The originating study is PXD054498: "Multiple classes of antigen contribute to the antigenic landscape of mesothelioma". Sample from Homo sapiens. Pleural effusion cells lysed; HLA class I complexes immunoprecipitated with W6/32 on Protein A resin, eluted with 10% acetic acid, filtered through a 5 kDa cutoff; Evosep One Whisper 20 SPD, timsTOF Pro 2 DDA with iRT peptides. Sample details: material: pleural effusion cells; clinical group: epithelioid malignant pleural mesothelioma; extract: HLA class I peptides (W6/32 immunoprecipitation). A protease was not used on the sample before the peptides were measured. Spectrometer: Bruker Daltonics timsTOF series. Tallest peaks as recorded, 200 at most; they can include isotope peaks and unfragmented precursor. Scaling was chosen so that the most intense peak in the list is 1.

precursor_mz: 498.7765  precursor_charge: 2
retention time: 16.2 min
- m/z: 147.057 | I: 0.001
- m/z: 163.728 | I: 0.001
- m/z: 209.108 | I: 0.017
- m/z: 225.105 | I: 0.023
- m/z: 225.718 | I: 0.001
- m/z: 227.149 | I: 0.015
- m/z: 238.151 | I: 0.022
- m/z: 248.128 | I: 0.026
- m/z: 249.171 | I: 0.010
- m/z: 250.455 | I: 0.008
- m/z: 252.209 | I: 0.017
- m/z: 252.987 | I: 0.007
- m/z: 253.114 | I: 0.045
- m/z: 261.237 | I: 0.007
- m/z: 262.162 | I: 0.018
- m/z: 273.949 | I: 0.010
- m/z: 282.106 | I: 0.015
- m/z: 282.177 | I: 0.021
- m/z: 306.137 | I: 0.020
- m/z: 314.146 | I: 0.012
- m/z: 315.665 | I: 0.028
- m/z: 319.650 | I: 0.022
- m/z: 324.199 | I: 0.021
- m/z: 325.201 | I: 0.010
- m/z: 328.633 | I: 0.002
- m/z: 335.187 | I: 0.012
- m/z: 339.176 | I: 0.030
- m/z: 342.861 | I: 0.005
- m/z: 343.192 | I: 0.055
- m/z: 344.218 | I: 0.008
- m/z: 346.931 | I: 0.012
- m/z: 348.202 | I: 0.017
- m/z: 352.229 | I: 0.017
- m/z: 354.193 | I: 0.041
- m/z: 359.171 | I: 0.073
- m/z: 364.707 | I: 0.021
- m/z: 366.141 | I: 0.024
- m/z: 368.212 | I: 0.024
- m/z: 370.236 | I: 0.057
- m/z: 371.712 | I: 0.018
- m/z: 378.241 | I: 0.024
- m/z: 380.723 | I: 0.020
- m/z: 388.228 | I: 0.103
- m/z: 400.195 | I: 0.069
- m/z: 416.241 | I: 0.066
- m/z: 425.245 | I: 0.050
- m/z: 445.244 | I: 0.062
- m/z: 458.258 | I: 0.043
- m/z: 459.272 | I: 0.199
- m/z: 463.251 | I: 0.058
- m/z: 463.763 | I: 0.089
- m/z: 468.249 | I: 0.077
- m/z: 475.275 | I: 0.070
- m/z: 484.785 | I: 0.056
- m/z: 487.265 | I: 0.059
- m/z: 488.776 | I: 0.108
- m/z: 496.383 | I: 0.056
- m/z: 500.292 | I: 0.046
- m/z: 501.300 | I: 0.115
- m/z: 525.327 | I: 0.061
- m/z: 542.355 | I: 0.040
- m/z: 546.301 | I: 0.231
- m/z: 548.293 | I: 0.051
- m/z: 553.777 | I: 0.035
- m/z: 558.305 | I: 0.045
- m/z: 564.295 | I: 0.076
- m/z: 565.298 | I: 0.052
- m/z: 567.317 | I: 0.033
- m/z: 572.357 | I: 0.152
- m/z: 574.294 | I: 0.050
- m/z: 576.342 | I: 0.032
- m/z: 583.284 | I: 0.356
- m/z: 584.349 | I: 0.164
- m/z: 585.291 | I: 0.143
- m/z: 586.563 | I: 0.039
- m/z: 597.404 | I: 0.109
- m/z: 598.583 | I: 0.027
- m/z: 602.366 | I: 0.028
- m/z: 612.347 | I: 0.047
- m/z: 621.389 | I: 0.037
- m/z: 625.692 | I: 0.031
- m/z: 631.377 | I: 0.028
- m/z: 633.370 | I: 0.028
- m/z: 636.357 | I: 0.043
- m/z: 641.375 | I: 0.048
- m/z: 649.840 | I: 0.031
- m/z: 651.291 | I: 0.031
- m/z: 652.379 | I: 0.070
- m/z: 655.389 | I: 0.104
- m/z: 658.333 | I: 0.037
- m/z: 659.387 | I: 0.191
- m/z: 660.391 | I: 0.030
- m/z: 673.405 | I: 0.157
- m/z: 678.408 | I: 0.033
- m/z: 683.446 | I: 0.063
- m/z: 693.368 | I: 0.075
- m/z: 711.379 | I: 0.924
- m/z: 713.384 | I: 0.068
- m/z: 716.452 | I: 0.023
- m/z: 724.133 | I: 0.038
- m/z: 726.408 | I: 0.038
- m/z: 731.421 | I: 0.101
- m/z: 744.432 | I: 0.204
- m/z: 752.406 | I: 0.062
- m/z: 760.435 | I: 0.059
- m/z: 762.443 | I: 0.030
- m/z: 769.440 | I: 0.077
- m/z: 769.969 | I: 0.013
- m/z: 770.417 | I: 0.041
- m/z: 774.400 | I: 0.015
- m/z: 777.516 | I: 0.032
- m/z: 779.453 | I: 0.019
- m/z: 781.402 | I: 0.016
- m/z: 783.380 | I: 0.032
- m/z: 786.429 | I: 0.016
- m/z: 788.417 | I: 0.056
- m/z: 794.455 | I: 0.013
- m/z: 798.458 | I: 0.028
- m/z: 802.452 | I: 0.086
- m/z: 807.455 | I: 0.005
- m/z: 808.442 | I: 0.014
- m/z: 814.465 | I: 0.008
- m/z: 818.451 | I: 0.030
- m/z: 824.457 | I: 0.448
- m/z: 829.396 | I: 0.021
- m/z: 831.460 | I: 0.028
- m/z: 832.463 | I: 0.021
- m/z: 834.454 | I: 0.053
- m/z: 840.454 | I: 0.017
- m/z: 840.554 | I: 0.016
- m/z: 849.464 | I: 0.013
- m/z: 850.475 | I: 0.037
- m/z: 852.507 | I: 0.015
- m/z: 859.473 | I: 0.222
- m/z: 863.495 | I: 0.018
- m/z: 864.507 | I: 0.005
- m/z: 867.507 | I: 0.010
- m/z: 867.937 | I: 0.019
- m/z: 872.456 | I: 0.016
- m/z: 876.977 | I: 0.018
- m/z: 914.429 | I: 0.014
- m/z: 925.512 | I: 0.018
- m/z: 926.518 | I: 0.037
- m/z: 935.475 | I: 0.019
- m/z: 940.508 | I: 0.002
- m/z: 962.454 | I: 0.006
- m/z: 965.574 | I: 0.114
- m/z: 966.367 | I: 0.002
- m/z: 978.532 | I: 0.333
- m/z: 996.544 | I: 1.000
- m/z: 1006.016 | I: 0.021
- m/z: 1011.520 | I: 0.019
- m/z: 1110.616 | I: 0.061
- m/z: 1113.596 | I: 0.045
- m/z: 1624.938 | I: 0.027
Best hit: ATIKKMASF
Estimated confidence: almost certain, 99%
Chemical formula: C45H77N11O12S | Calculated mass: 995.5474 Da | Precursor error: -9.0 ppm | Matched intensity: 41% | Protein: Phospholipid-transporting ATPase IK (ATP8B3, O60423) | Location: 292-300 | Taxon: Homo sapiens | Measured neutral mass: 995.538 Da | Stretches of unproven order: none
Fragment ions: 253.114 [y2 +SF]; 583.284 [y5 +KMA]; 711.379 [y6 +K]; 824.457 [y7 +I]; 925.512 [y8 +T]; 463.251 [y8²⁺]; 542.355 [b5]; 673.405 [b6 +M]; 744.432 [b7 +A]; 831.460 [b8 +S]; 416.241 [b8²⁺]; 306.137 [y3-H2O]; 693.368 [y6-H2O]; 525.327 [b5-NH3]; 655.389 [b6-H2O]; 726.408 [b7-H2O]; 996.544 [prec]; 388.228 [int. KKM]; 459.272 [int. KKMA]; 832.463 [b8 iso1]